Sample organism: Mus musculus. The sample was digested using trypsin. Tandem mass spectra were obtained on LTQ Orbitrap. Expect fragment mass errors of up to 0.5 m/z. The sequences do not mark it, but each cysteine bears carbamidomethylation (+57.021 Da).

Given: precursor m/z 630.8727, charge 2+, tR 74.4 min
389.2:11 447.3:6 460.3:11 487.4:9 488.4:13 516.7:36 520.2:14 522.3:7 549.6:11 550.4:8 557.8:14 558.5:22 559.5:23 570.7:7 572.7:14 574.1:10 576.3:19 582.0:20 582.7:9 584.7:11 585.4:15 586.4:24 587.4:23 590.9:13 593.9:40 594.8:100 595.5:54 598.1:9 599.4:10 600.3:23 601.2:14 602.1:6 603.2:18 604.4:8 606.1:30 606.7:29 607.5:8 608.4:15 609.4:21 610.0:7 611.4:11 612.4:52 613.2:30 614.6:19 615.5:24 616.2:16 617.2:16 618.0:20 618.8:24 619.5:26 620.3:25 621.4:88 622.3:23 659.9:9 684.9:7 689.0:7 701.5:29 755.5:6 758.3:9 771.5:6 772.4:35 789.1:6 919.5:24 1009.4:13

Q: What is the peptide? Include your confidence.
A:
  LDLFANVVHVK(+6.02) - almost certain

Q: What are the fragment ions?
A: 621.4 [precursor-H2O²⁺], 516.7 [y9²⁺], 772.4 [y7], 701.5 [y6], 919.5 [y8], 488.4 [y4], 1009.4 [b9], 389.2 [y3], 460.3 [y8²⁺]